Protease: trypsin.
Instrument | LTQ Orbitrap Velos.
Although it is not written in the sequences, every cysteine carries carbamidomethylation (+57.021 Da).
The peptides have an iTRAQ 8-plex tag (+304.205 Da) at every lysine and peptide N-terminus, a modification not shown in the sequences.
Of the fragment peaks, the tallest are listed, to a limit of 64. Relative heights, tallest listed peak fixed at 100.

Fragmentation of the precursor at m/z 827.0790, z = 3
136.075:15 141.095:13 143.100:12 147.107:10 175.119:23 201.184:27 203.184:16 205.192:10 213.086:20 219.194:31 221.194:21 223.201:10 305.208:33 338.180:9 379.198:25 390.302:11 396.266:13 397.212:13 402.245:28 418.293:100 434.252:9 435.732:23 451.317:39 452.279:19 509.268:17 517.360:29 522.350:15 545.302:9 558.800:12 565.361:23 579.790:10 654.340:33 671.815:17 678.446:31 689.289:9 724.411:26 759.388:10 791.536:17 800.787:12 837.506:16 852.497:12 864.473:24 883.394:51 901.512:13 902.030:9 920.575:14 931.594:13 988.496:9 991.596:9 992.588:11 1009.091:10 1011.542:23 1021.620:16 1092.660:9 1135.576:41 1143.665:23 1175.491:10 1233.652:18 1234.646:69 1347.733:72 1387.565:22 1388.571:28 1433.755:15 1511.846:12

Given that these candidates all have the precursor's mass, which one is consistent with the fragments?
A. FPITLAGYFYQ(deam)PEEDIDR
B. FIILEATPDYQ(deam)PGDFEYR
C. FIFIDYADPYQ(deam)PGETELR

Choice B (FIILEATPDYQ(deam)PGDFEYR). For the b and y ions, the match counts are 2 for A, 12 for B and 3 for C.

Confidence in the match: 98%
Fragment matches:
* 136.075 = immonium Y
* 175.119 = y1
* 338.180 = y2
* 452.279 = b1
* 565.361 = b2
* 678.446 = b3
* 791.536 = b4
* 883.394 = y7
* 920.575 = b5
* 991.596 = b6
* 1092.660 = b7
* 1175.491 = y9
* 1387.565 = y11
* 1388.571 = y11 13C